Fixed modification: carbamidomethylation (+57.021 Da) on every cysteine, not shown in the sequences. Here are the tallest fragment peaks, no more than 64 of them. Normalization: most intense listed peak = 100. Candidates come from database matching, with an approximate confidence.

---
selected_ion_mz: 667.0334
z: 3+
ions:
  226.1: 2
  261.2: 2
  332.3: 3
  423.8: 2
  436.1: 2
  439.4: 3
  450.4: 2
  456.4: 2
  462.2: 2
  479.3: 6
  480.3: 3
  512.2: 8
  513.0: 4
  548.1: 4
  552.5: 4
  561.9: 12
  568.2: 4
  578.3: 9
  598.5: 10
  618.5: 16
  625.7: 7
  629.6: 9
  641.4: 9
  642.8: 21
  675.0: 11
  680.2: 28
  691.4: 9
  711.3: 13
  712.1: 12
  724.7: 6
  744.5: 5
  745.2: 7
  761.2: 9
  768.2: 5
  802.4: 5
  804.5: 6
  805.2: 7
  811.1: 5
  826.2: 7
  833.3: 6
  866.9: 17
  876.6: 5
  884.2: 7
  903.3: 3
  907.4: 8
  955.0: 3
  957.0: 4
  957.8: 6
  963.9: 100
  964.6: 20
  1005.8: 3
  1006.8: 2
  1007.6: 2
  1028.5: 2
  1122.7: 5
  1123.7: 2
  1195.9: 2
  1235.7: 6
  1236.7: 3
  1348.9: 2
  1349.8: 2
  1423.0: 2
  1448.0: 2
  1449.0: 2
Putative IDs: {"APVHFVEPLSPTGVAGHRK": "90%"}
Mods: none | Calculated monoisotopic mass: 1998.0799 Da | Precursor mass error: -0.8 ppm | Share of listed intensity explained: 26% | Bond coverage: 7 of 18 | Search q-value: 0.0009 | From protein: Calmodulin-regulated spectrin-associated protein 1 (CAMSAP1, Q5T5Y3) | Taxon: Homo sapiens
Ion assignments:
439.4  b8^2
479.3  y4-18
561.9  y11^2
568.2  y5
578.3  y16^3
618.5  b18^3
629.6  b12-18^2
675.0  y13^2
866.9  y16^2
907.4  y17-18^2 or y17-17^2
964.6  y18^2
1122.7  y11
1123.7  y11 13C
1348.9  y13
1448.0  y14
1449.0  y14 13C

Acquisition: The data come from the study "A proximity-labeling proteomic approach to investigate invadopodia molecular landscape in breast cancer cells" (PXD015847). The biological source of the sample is Homo sapiens. The protease here was trypsin. Source instrument: LTQ Orbitrap Velos. Fragments were measured at unit resolution, so match them within 0.5 m/z.